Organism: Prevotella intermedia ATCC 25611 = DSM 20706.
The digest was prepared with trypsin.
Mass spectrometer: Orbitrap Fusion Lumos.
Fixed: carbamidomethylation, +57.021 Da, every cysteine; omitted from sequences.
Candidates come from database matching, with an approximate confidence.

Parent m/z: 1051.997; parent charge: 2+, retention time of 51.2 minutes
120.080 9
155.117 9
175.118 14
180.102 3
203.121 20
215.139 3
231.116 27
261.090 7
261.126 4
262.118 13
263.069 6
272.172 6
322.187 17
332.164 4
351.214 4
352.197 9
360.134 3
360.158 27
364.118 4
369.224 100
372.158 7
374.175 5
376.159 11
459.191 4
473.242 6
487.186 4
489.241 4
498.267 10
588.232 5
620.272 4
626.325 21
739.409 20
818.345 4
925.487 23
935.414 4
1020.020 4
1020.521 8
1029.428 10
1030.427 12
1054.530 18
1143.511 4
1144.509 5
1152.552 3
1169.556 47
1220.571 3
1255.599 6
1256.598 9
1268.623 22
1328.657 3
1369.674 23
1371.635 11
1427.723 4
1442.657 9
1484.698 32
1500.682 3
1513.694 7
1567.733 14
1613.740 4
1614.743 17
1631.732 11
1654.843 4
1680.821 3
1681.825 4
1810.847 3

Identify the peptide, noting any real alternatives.
  VMELM[Oxidation]NTVDEWIQEPPR [0.99]

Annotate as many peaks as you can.
175.118 = y_1; 272.172 = y_2; 369.224 = y_3; 498.267 = y_4; 626.325 = y_5; 739.409 = y_6; 925.487 = y_7; 1054.530 = y_8; 1169.556 = y_9; 1268.623 = y_10; 1369.674 = y_11; 231.116 = b_2; 360.158 = b_3; 473.242 = b_4; 620.272 = b_5; 351.214 = y_3-H2O; 352.197 = y_3-NH3; 818.345 = b_7-NH3; 203.121 = a_2; 332.164 = a_3; 261.090 = internal ME; 261.126 = internal LM[Oxidation]; 374.175 = internal MEL
Probably mixed in: FNNITAADLLGEQYDDFR (2+, m/z 1051.49): 262.118 = b_2; 322.187 = y_2; 376.159 = b_3; 489.241 = b_4; 1029.428 = y_8; 1255.599 = y_10; 1613.740 = y_14